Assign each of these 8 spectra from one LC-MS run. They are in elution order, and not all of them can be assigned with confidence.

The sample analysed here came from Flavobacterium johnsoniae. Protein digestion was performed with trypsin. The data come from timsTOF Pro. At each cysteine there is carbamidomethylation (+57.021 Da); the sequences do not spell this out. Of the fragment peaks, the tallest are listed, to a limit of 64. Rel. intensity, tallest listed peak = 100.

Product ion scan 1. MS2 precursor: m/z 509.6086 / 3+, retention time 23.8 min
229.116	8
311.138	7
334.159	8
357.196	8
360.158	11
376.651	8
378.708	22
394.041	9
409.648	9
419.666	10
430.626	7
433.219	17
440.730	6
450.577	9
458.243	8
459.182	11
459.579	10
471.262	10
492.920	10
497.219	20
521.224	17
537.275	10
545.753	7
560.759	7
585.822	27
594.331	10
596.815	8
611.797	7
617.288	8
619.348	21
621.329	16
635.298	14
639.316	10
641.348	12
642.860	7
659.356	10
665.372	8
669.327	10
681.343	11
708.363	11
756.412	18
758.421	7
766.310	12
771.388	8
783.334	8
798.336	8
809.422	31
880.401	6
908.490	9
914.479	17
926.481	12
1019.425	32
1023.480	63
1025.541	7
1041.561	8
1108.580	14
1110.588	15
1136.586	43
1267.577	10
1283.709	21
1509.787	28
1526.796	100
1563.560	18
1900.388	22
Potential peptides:
1. DQLKQSAHDLMIK (confidence 0.99)
Chemical formula: C65H111N19O21S
Calculated mass: 1525.7923 Da
Intensity explained: 45%
From protein: Uncharacterized protein (Fjoh_0504, A5FMM2)
Matched peaks:
360.158,DLM internal
378.708,y6²⁺
471.262,y12³⁺
497.219,HDLM internal
585.822,y10²⁺
619.348,y5
756.412,y6
771.388,b7
809.422,y7-H2O
914.479,y8
1023.480,b9
1108.580,a10
1136.586,b10
1283.709,y11
1526.796,p

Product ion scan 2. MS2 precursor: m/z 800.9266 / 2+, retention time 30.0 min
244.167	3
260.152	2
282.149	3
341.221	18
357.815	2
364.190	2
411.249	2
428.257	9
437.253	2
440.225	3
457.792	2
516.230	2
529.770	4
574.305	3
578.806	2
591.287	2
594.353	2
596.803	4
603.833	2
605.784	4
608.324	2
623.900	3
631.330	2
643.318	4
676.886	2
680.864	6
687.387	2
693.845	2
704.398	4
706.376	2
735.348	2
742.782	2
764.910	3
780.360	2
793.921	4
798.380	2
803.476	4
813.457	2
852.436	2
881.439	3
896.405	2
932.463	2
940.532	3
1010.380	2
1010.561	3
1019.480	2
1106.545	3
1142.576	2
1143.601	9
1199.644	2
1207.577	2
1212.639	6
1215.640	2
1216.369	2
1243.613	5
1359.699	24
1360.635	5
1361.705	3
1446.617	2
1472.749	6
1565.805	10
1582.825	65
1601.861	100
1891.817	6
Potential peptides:
1. QIFANSHVIYSPPK (confidence 0.99)
Chemical formula: C75H113N19O20
Calculated mass: 1599.8409 Da
Intensity explained: 25%
From protein: Uncharacterized protein (Fjoh_1547, A5FJP7)
Matched peaks:
244.167,y2
282.149,SPP internal
341.221,y3
364.190,IYS internal
428.257,y4
437.253,SHVI internal
440.225,b8-H2O²⁺
574.305,b5
578.806,b10-NH3²⁺
643.318,b6-H2O
687.387,y6-NH3
704.398,y6
798.380,b7
803.476,y7
940.532,y8
1010.561,b9
1212.639,y11
1243.613,b11-NH3
1359.699,y12

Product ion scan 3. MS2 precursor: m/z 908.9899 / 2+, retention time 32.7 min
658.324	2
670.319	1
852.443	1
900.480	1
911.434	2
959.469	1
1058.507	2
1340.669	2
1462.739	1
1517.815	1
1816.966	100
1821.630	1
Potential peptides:
1. IKVDSDSDVVNANSLIK (confidence 0.60)
Matched peaks:
670.319,b13-H2O²⁺
852.443,y16²⁺
900.480,p-NH3²⁺
959.469,b9
1816.966,p

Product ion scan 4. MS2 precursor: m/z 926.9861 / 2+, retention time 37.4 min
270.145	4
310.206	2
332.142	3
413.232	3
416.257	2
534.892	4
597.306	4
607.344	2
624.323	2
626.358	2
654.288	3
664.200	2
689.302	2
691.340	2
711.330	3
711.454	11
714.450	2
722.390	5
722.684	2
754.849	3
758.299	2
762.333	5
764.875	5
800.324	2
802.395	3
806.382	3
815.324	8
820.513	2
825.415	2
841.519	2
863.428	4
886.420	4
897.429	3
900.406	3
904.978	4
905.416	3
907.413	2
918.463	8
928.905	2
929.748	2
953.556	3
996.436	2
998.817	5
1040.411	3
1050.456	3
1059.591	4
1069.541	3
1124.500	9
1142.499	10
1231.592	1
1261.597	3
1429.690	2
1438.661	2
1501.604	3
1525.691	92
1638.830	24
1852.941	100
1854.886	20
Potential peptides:
1. ITLPAECDNQPVVQIR (confidence 0.90)
Chemical formula: C79H133N23O26S
Calculated mass: 1851.9513 Da
Intensity explained: 42%
From protein: Por secretion system C-terminal sorting domain-containing protein (SAMN05444388_10356, A0A1M5KFM8)
Matched peaks:
416.257,y3
607.344,b6-H2O
711.454,y6
754.849,y13-NH3²⁺
900.406,b8
918.463,p-NH3²⁺
953.556,y8
996.436,b9-H2O
1124.500,b10-H2O
1142.499,b10
1638.830,y14
1852.941,p

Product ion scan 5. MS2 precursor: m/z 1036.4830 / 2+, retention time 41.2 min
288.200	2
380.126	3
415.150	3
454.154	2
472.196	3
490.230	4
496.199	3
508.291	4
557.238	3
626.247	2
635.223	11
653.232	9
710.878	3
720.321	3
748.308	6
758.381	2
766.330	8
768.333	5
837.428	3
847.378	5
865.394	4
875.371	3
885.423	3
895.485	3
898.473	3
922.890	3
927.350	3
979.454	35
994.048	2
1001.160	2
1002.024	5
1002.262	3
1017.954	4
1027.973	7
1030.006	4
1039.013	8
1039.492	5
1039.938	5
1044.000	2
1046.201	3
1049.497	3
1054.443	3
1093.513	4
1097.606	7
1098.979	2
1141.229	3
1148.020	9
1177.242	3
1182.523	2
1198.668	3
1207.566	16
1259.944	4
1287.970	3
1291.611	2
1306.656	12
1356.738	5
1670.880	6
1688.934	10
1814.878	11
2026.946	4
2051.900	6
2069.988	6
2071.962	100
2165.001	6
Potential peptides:
1. EESSGYIVDLANDGNGYIR (confidence 0.90)
Chemical formula: C88H134N24O34
Calculated mass: 2070.9494 Da
Intensity explained: 54%
From protein: TonB-dependent receptor (Fjoh_0545, A5FMJ2)
Matched peaks:
288.200,y2
415.150,b4-H2O
490.230,y9²⁺
508.291,y4
635.223,b6-H2O
653.232,b6
748.308,b7-H2O
766.330,b7
847.378,b8-H2O
865.394,b8
979.454,y9
1027.973,p-NH3²⁺
1093.513,b10
1207.566,y11
1306.656,y12
2071.962,p

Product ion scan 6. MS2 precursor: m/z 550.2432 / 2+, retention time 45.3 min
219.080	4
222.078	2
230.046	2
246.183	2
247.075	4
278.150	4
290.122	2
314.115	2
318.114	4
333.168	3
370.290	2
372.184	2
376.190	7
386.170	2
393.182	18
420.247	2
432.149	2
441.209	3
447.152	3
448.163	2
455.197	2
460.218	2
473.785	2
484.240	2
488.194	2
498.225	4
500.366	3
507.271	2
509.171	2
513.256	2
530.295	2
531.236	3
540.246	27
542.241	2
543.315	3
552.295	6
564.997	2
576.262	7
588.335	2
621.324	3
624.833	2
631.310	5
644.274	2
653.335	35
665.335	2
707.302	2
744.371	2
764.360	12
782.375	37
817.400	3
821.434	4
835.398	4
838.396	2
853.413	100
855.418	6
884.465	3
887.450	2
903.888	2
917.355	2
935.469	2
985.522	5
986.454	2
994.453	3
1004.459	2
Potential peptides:
1. DMAELFDMK (confidence 0.99)
Chemical formula: C47H74N10O16S2
Calculated mass: 1098.4726 Da
Intensity explained: 67%
From protein: Dihydroorotase (SAMN05444388_105193, A0A1M5P0L5)
Matched peaks:
219.080,a2
247.075,b2
278.150,y2
290.122,a3
318.114,b3
376.190,LFD internal
393.182,y3
447.152,b4
540.246,y4
653.335,y5
707.302,b6
764.360,y6-H2O
782.375,y6
835.398,y7-H2O
853.413,y7

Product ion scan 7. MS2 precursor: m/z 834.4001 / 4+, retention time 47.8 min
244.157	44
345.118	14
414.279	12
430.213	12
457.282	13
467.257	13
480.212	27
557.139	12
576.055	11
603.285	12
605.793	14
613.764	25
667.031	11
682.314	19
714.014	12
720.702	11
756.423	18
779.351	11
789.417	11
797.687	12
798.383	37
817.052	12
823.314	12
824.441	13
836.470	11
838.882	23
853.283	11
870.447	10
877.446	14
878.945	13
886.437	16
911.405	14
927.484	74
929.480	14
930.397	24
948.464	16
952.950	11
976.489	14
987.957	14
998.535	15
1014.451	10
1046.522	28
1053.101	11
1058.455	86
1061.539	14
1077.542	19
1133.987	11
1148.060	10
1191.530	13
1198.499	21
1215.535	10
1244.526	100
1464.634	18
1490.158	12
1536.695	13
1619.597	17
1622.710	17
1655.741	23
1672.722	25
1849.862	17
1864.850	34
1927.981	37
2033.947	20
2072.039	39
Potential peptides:
1. HGGDIFSTDQWYGVGTGLTNETAGNNDLGIPK (confidence 0.90)
Chemical formula: C145H216N40O51
Calculated mass: 3333.5538 Da
Intensity explained: 37%
From protein: SusC-like TonB-dependent receptor (Fjoh_0403, A5FMY7)
Matched peaks:
414.279,y4
480.212,b5
613.764,b11-H2O²⁺
756.423,y7
877.446,y18-H2O²⁺
886.437,y18²⁺
927.484,y9
930.397,b9
987.957,b19-H2O²⁺
998.535,y10
1058.455,b10
1244.526,b11
1464.634,b13
1927.981,y20

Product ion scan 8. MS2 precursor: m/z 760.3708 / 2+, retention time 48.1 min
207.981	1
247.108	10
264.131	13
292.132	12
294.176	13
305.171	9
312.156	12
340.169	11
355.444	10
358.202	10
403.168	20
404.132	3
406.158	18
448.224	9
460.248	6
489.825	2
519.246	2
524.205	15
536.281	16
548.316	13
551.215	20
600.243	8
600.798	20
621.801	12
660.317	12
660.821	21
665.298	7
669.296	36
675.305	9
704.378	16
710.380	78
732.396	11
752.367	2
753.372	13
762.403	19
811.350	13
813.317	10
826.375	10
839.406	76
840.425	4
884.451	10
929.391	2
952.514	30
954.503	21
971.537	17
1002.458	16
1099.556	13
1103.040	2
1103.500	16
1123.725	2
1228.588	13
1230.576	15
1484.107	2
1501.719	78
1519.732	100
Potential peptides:
1. QYEFLEYIESAK (confidence 0.90)
Chemical formula: C71H102N14O23
Calculated mass: 1518.7242 Da
Intensity explained: 40%
Matched peaks:
264.131,a2
292.132,b2
403.168,b3-H2O
519.246,EFLE internal
551.215,b4-NH3
710.380,y6
839.406,y7
952.514,y8
1099.556,y9
1228.588,y10
1519.732,p